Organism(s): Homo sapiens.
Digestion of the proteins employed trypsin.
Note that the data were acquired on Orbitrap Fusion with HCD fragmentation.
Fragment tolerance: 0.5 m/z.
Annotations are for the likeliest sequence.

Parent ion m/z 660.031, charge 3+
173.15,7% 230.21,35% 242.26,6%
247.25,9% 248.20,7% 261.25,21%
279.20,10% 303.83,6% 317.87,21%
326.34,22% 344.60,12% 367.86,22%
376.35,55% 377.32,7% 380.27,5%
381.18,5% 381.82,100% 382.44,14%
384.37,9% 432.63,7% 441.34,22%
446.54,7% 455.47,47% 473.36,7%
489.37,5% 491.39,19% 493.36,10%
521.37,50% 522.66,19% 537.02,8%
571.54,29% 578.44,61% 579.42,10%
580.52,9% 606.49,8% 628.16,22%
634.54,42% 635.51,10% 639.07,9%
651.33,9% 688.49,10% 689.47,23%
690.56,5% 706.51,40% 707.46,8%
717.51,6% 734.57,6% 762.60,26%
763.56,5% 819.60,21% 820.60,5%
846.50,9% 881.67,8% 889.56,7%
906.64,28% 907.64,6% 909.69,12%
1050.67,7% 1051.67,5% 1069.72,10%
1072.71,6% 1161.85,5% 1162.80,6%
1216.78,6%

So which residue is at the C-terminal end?
K = lysine.

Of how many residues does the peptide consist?
Its length is 13 residues.

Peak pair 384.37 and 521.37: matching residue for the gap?
gap=137.00; residue=histidine (H); residue mass=137.06

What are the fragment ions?
381.82 b5^2+ | 578.44 y3 | 376.35 y1 | 521.37 b3 | 455.47 b6^2+ | 634.54 b4 | 706.51 y4 | 571.54 b8-H2O^2+ | 906.64 y6 | 762.60 b5 | 689.47 y4-NH3 | 628.16 b9-H2O^2+ | 261.25 b3^2+ | 317.87 b4^2+ | 819.60 y5 | 491.39 y2 | 909.69 b6 | 579.42 y3 M+1 | 635.51 b4 M+1 | 1069.72 y7 | 688.49 y4-H2O | 493.36 a3 | 384.37 b2 | 537.02 b7^2+ | 606.49 a4 | 707.46 y4 M+1 | 473.36 y2-H2O | 377.32 y1 M+1 | 889.56 y6-NH3 | 446.54 b6-H2O^2+ | 907.64 y6 M+1 | 1072.71 b7 | 1216.78 y8 | 734.57 a5 | 763.56 b5 M+1 | 820.60 y5 M+1 | 690.56 y4-NH3 M+1

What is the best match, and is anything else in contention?
[+229.1629]-PGHLQFYSLQSDK[+229.1629] (prob. 0.99)